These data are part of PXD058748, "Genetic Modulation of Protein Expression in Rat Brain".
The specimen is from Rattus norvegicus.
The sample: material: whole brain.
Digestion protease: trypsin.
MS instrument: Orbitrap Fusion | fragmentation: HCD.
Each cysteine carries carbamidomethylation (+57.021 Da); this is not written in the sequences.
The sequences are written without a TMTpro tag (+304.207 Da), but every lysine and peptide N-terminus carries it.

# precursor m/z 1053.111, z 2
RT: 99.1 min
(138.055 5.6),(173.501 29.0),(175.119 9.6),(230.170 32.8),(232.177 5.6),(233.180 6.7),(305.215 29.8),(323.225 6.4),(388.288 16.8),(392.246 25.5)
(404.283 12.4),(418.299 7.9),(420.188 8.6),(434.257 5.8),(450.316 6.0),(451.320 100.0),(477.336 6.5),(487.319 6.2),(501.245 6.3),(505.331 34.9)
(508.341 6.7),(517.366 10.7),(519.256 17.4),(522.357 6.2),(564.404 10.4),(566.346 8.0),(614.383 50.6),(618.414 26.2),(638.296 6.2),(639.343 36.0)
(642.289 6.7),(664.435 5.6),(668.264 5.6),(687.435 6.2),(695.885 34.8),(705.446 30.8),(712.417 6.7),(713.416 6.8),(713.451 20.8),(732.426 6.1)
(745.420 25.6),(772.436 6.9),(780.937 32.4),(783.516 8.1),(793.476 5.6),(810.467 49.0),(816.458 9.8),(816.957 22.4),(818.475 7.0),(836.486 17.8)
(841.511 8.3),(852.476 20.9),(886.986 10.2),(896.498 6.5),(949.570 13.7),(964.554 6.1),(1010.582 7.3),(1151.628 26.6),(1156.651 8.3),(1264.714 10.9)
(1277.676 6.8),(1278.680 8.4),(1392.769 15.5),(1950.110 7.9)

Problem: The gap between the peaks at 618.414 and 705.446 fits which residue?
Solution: Between the peaks lies a gap of 87.032, matching serine (S), for which the residue mass is 87.032.

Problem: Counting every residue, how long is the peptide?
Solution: Peptide length = 13 residues.

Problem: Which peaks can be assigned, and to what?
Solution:
ion	m/z
y1	451.320
y2	614.383
y3	713.451
y4	841.511
y7	1156.651
b1	392.246
b2	505.331
b3	618.414
b4	705.446
b5	836.486
b6	949.570
b8	1151.628
b9	1264.714
b10	1392.769
b2-H2O	487.319
b4-H2O	687.435
b5-H2O	818.475
a2	477.336
tag ion	305.215

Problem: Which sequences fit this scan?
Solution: SLLSMLSDLQVYK [confident, 99%]
Likely also present: RNEFLSPELVAAASAVADSLPFDK, 3+, precursor 1052.58. Ions: y2 566.346, y3 713.416, y4 810.467, b5 964.554, y6 1010.582, b8 1277.676